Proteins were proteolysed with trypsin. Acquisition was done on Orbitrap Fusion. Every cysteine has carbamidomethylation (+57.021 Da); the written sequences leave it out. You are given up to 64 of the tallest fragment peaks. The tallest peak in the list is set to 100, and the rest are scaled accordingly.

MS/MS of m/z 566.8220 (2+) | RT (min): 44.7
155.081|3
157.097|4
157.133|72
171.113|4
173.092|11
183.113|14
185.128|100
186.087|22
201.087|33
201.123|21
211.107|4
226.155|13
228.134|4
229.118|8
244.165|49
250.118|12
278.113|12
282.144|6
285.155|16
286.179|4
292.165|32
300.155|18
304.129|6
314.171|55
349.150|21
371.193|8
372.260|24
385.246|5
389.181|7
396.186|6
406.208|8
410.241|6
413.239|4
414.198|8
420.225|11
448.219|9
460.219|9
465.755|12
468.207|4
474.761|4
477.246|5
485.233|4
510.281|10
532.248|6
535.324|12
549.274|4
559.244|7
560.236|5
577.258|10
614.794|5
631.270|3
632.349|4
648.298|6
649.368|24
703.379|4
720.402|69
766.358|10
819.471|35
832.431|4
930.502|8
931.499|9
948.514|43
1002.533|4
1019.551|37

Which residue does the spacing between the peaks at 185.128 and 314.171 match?
The distance between the peaks is 129.043, which fits the residue mass of glutamate (E), 129.043.

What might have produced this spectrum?
IAEVANYKPK (99%)

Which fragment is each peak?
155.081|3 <n/a>
157.097|4 <n/a>
157.133|72 <a2>
171.113|4 <internal VA>
173.092|11 <internal AE-CO>
183.113|14 <n/a>
185.128|100 <b2>
186.087|22 <internal AN>
201.087|33 <internal AE>
201.123|21 <internal EV-CO>
211.107|4 <internal EV-H2O>
226.155|13 <y2-H2O>
228.134|4 <n/a>
229.118|8 <internal EV>
244.165|49 <y2>
250.118|12 <internal NY-CO>
278.113|12 <internal NY>
282.144|6 <internal AEV-H2O>
285.155|16 <internal VAN>
286.179|4 <a3>
292.165|32 <internal YK>
300.155|18 <internal AEV>
304.129|6 <n/a>
314.171|55 <b3>
349.150|21 <internal ANY>
371.193|8 <internal AEVA>
372.260|24 <y3>
385.246|5 <a4>
389.181|7 <n/a>
396.186|6 <n/a>
406.208|8 <internal NYK>
410.241|6 <y7++>
413.239|4 <b4>
414.198|8 <internal EVAN>
420.225|11 <n/a>
448.219|9 <internal VANY>
460.219|9 <n/a>
465.755|12 <y8-H2O++>
468.207|4 <n/a>
474.761|4 <y8++>
477.246|5 <internal ANYK>
485.233|4 <n/a>
510.281|10 <y9++>
532.248|6 <n/a>
535.324|12 <y4>
549.274|4 <n/a>
559.244|7 <n/a>
560.236|5 <n/a>
577.258|10 <n/a>
614.794|5 <n/a>
631.270|3 <n/a>
632.349|4 <n/a>
648.298|6 <n/a>
649.368|24 <y5>
703.379|4 <y6-NH3>
720.402|69 <y6>
766.358|10 <n/a>
819.471|35 <y7>
832.431|4 <n/a>
930.502|8 <y8-H2O>
931.499|9 <y8-H2O 13C>
948.514|43 <y8>
1002.533|4 <y9-NH3>
1019.551|37 <y9>

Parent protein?
Large ribosomal subunit protein bL19 (rplS, Q5LNE8, Ruegeria pomeroyi), residues 113 to 122.

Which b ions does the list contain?
b2, b3 and b4.

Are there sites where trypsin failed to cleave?
No site was missed.